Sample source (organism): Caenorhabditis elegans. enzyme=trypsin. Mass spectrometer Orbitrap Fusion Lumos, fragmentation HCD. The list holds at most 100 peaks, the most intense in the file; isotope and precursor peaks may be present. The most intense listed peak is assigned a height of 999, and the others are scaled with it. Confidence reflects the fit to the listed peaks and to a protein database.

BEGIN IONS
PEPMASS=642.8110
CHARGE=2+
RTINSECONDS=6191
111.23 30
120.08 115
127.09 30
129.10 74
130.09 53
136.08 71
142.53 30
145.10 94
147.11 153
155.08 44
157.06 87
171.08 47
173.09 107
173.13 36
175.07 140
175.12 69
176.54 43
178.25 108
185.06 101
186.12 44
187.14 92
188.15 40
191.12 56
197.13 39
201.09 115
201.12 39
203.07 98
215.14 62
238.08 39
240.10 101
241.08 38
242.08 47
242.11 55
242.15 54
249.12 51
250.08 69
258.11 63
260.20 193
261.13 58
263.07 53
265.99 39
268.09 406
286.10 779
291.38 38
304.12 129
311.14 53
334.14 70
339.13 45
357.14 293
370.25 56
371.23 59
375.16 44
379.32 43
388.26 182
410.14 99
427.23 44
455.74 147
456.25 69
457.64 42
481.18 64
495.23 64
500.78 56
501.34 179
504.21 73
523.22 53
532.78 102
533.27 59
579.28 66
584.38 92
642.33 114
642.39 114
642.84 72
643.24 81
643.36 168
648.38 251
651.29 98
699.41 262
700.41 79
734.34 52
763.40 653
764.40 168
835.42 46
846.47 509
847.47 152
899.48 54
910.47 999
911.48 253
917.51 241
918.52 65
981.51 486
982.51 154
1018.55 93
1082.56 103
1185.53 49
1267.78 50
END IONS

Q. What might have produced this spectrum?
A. DSTAFDM(ox)IQIK (very high, 99%)

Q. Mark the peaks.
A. immonium F = 120.08 | y1-H2O = 129.10 | y1-NH3 = 130.09 | internal TA-CO = 145.10 | y1 = 147.11 | internal TA-H2O = 155.08 | internal TA = 173.09 | a2 = 175.07 | b2-H2O = 185.06 | b2 = 203.07 | internal IQ = 242.15 | y2 = 260.20 | internal M(ox)I = 261.13 | internal DM(ox) = 263.07 | b3-H2O = 286.10 | b3 = 304.12 | internal AFD = 334.14 | b4-H2O = 357.14 | y3-H2O = 370.25 | y3-NH3 = 371.23 | y3 = 388.26 | internal FDM(ox) = 410.14 | y7 2+ = 455.74 | y7 2+ 13C = 456.25 | internal AFDM(ox) = 481.18 | y4 = 501.34 | b5-H2O = 504.21 | y9-H2O 2+ = 532.78 | y9-NH3 2+ = 533.27 | y5-CH4SO = 584.38 | y5 = 648.38 | y6-CH4SO = 699.41 | y6-CH4SO 13C = 700.41 | y6 = 763.40 | y7-CH4SO = 846.47 | y7-CH4SO 13C = 847.47 | y7 = 910.47 | y7 13C = 911.48 | y8-CH4SO = 917.51 | y8-CH4SO 13C = 918.52 | y8 = 981.51 | y8 13C = 982.51 | y9-CH4SO = 1018.55 | y9 = 1082.56

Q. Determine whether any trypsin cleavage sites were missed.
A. None were missed.

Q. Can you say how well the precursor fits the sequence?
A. The computed m/z is 642.8107; the error is therefore +0.5 ppm.

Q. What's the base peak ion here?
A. The ion y7 gives the peak at m/z 910.47; it corresponds to the last 7 residues (FDMIQIK), charge 1+.

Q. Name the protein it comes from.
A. Inosine-5'-monophosphate dehydrogenase (T22D1.3, Q9GZH3), residues 127 to 137; the same sequence is also encoded elsewhere (other genes: 1).